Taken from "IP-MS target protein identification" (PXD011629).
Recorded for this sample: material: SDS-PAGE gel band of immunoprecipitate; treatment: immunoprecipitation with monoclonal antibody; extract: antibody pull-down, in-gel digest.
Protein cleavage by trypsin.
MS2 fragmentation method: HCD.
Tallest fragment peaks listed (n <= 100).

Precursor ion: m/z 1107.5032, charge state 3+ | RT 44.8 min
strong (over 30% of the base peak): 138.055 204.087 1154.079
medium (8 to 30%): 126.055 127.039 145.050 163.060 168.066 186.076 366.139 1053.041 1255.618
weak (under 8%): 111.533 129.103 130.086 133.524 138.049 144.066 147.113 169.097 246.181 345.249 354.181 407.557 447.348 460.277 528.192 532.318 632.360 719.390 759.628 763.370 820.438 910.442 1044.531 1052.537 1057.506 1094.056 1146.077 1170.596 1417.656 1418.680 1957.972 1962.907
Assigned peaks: {"y1": 147.113, "y2": 246.181, "y3": 345.249, "y4": 460.277, "y6": 632.360, "y7": 719.390, "y8": 820.438, "b7": 763.370, "b8": 910.442, "b9": 1057.506, "b10": 1170.596, "b18": 1957.972, "y1-H2O": 129.103, "y1-NH3": 130.086, "HexNAc fragment oxonium": 138.055, "HexNAc fragment oxonium": 144.066, "HexNAc-2H2O oxonium": 168.066, "HexNAc-H2O oxonium": 186.076, "HexNAc oxonium": 204.087, "HexHexNAc oxonium": 366.139, "Hex2HexNAc oxonium": 528.192, "Y0(2+)": 1052.537, "Y1(2+)": 1154.079, "Y2(2+)": 1255.618, "Y4(2+)": 1417.656, "Y0(2+) iso1": 1053.041}
Best candidate: IREGSGYFFLN(+1216.42)TSTADVVK
Confidence: fairly confident
Chemical formula: C141H222N26O65
Matched intensity: 79%
From protein: Nuclear pore membrane glycoprotein 210 (NUP210, Q8TEM1)
Taxon: Homo sapiens